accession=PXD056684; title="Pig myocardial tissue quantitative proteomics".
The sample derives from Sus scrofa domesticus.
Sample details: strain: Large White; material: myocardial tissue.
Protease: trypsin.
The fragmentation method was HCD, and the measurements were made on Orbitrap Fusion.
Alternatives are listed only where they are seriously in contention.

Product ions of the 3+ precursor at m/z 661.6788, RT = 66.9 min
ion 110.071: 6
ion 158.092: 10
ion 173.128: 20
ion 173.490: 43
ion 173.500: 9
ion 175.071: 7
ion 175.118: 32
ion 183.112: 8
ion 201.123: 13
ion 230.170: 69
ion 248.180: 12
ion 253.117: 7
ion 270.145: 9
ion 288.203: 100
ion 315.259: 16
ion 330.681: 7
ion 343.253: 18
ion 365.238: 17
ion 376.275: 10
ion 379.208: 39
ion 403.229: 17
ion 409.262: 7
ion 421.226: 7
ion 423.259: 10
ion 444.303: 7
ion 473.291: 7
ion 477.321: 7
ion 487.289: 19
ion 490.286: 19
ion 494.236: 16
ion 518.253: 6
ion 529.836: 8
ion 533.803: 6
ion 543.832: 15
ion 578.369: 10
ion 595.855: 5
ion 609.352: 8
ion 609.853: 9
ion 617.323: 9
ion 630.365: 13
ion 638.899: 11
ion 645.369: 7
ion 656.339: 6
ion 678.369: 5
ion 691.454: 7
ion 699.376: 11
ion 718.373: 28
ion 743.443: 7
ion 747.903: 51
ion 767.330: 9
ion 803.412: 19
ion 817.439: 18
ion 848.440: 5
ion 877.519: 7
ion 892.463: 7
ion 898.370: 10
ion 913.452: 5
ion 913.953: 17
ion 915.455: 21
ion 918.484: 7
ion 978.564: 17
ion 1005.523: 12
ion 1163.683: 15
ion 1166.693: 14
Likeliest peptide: (+229.16)-ISSSNPYSTVTVDDIR
Reliability: secure
Other candidates: -
Calculated monoisotopic mass: 1982.0159 Da | Share of listed intensity explained: 35% | Bonds covered: 10 of 15 | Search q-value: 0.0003 | Precursor neutral mass: 1982.015 Da | Order not shown by the fragments: S2-Y7
Peak labels: y_1 +R (175.118); y_2 +I (288.203); y_3 +D (403.229); y_4 +D (518.253); y_5 +V (617.323); y_6 +T (718.373); y_7 +V (817.439); y_8 +T (918.484); y_9 +S (1005.523); b_1 +(+229.16)-I (343.253); y_1-NH3 (158.092); a_1 (315.259); whole tag (230.170)
Further peaks fit a co-eluting peptide: (+229.16)-ITGEITTK(+229.16), charge 2, m/z 660.91; its peaks: y_1 (376.275); b_2 (444.303); y_2 (477.321); y_3 (578.369); b_4 (630.365); y_4 (691.454); b_5 (743.443); y_6 (877.519); y_7 (978.564)